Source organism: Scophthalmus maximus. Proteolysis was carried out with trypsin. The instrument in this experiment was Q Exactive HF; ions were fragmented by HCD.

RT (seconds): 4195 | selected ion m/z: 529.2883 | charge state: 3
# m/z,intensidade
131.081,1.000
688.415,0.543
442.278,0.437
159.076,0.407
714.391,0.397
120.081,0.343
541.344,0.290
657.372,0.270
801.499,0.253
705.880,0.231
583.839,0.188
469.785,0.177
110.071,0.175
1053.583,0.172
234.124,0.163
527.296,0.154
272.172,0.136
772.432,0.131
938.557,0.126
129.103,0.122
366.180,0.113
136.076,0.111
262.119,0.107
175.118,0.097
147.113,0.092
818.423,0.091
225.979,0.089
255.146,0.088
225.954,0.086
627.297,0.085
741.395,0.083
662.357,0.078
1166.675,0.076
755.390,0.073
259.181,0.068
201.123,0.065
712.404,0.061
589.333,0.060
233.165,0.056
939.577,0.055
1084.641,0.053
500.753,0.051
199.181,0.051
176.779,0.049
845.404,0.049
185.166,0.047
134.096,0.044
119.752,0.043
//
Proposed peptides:
#1 SANFLDHLFVGIPR | 99%
Mass error: +1.1 ppm; Share of listed intensity explained: 76%; Stretches of unproven order: S1-A2, G11-I12
Peaks accounted for:
- y1, 175.118
- y2, 272.172
- y4, 442.278
- y5, 541.344
- y6, 688.415
- y7, 801.499
- y8, 938.557
- y8++, 469.785
- y9, 1053.583
- y9++, 527.296
- y10, 1166.675
- y10++, 583.839
- y11++, 657.372
- y12++, 714.391
- b2, 159.076
- y2-NH3, 255.146
- y12-NH3++, 705.880
- y13-NH3++, 741.395
- a2, 131.081
- int. NF-CO, 234.124
- int. NF, 262.119
- imm H, 110.071
- imm F, 120.081